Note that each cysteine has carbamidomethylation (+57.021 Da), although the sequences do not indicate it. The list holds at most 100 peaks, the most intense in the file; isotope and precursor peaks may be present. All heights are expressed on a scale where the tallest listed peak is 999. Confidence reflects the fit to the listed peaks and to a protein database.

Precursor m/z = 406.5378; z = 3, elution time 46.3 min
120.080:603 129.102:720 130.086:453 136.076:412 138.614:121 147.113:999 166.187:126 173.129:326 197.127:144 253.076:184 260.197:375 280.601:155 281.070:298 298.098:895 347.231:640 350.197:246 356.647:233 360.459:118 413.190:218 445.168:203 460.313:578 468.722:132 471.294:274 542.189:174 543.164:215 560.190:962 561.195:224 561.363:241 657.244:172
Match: CHFDPTISLK, probability 99%
Modifications: only the fixed ones
Molecular formula: C54H84N14O16S
Theoretical neutral mass: 1216.5910 Da
Error: +0.4 ppm
Cleavages seen: 8 of 9
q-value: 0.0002
Protein: Betaine--homocysteine S-methyltransferase 1 (BHMT, Q93088)
Residues: 217-226
Protein's organism: Homo sapiens
Precursor neutral mass: 1216.592 Da
Stretches of unproven order: C1-H2
Identified fragments: 147.113: y(1), 560.190: b(4), 298.098: b(2), 129.102: y(1)-H2O, 347.231: y(3), 120.080: imm F, 460.313: y(4), 130.086: y(1)-NH3, 260.197: y(2), 561.363: y(5), 561.195: b(4) isotope, 445.168: b(3), 542.189: b(4)-H2O, 657.244: b(5), 280.601: b(4)++

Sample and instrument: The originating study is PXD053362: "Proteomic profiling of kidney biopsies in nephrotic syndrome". Sample organism: Homo sapiens. The sample: material: laser-microdissected kidney biopsy tissue (FFPE); clinical group: idiopathic nephrotic syndrome. Digestion enzyme: trypsin. Spectra from Orbitrap Exploris 480, fragmentation method HCD.